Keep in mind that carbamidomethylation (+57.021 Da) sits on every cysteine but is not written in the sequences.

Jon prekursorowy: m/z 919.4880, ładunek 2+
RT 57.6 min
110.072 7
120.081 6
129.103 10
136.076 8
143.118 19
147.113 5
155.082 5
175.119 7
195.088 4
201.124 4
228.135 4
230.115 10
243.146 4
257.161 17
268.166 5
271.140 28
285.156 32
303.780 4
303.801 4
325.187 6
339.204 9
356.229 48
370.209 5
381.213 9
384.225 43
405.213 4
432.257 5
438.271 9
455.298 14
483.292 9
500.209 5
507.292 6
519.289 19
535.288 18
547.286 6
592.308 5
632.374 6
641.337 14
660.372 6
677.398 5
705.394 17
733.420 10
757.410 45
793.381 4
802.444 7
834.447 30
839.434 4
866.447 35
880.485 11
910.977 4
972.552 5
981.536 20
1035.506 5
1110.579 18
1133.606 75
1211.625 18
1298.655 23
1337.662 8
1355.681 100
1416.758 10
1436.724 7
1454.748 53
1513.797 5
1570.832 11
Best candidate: VGGGIVGSTETFTISGVTR
Confidence in the match: 99%
PTMs: none; Elemental formula: C79H132N22O28; Calculated mass: 1836.9581 Da; Error: +1.8 ppm; Bonds covered: 13 of 18; Protein match: Hemicentin-1-like (LOC116308725, A0A6P8J4T8); Measured neutral mass: 1836.961 Da; Stretches of unproven order: V1-G4, G16-T18
Ions assigned: {"175.119": "y1", "432.257": "y4", "519.289": "y5", "632.374": "y6", "733.420": "y7", "880.485": "y8", "981.536": "y9", "1110.579": "y10", "1211.625": "y11", "1298.655": "y12", "1355.681": "y13", "1454.748": "y14", "271.140": "b4", "384.225": "b5", "483.292": "b6", "1337.662": "y13-H2O", "839.434": "b10-H2O", "129.103": "a2", "243.146": "a4", "356.229": "a5", "455.298": "a6", "910.977": "precursor-NH3++", "201.124": "internal IS", "228.135": "internal GGI", "285.156": "internal GGGI", "120.081": "immonium F"}

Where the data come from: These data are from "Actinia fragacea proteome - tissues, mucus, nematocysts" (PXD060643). Sample from Actinia fragacea. Sample conditions: extract: SDT buffer protein extract, trypsin digest. Digestion enzyme: trypsin. MS2 spectra: HCD, acquired on Q Exactive HF.